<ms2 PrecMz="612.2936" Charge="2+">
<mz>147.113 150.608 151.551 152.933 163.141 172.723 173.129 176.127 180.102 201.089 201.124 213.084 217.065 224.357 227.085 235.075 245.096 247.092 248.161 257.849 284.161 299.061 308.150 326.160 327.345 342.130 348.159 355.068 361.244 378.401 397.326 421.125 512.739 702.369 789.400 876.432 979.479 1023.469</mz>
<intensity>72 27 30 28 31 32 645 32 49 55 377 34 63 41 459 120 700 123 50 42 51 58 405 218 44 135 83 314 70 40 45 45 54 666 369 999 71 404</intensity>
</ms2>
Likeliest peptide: SLM(+15.99)SSPEDLTK (high, 99%)
Modifications: oxidation on M3; Explained intensity: 58%; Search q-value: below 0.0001; Protein match: Microtubule-associated protein 1B (Map1b, P14873); Protein positions: 825-835; Protein's organism: Mus musculus; Order not fixed by the main ion series: S1-L2, P6-D8
Marked peaks: 147.113 -> y1; 173.129 -> a2; 201.124 -> b2; 217.065 -> internal-M(+15.99)S-H2O; 235.075 -> internal-M(+15.99)S; 248.161 -> y2; 284.161 -> b3-CH4SO; 342.130 -> internal-PED; 348.159 -> b3; 361.244 -> y3; 702.369 -> y6; 789.400 -> y7; 876.432 -> y8; 1023.469 -> y9

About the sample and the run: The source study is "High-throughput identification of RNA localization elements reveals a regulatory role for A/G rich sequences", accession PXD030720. organism=Mus musculus. The sample: material: RNA pull-down eluate from differentiated neuronal cell lysate; extract: desthiobiotinylated RNA affinity purification. Proteolysis was carried out with trypsin. Analysis was carried out on Q Exactive HF. Charge deconvolution was applied to those fragments whose charge was readable.